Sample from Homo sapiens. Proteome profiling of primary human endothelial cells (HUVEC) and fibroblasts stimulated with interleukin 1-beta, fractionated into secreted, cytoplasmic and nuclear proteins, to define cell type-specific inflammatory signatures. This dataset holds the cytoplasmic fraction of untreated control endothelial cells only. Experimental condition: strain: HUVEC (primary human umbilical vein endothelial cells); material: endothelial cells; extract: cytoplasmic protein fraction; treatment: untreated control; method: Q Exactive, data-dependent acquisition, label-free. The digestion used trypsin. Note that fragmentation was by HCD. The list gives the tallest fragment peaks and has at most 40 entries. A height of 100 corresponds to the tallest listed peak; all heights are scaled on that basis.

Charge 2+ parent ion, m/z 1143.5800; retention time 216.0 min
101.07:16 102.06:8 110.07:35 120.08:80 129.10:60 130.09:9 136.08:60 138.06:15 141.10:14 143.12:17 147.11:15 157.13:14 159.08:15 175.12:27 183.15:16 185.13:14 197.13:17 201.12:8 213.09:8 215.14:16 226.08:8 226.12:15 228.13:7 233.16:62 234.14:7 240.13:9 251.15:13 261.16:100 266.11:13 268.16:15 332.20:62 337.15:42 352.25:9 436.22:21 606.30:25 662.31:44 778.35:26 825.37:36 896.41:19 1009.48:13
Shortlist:
  FLAITTDC[+57.0215]LQILAYGNQESK isolated at M+1 | high, 90%
Chemical formula: C101H161N25O33S
Intensity explained: 63%
Stretches of unproven order: F1-L2, I4-L12, G15-E18
Assigned peaks:
101.07 16 imm Q
102.06 8 imm E
110.07 35 n/a
120.08 80 imm F
129.10 60 y1-H2O
130.09 9 y1-NH3
136.08 60 imm Y
138.06 15 n/a
141.10 14 n/a
143.12 17 n/a
147.11 15 y1
157.13 14 int(LA-CO)
159.08 15 n/a
175.12 27 n/a
183.15 16 n/a
185.13 14 int(LA)
197.13 17 int(IT-H2O)
201.12 8 n/a
213.09 8 n/a
215.14 16 int(IT)
226.08 8 n/a
226.12 15 n/a
228.13 7 n/a
233.16 62 a2
234.14 7 y2
240.13 9 n/a
251.15 13 n/a
261.16 100 b2
266.11 13 n/a
268.16 15 n/a
332.20 62 b3
337.15 42 n/a
352.25 9 n/a
436.22 21 n/a
606.30 25 n/a
662.31 44 y6
778.35 26 n/a
825.37 36 y7
896.41 19 y8
1009.48 13 n/a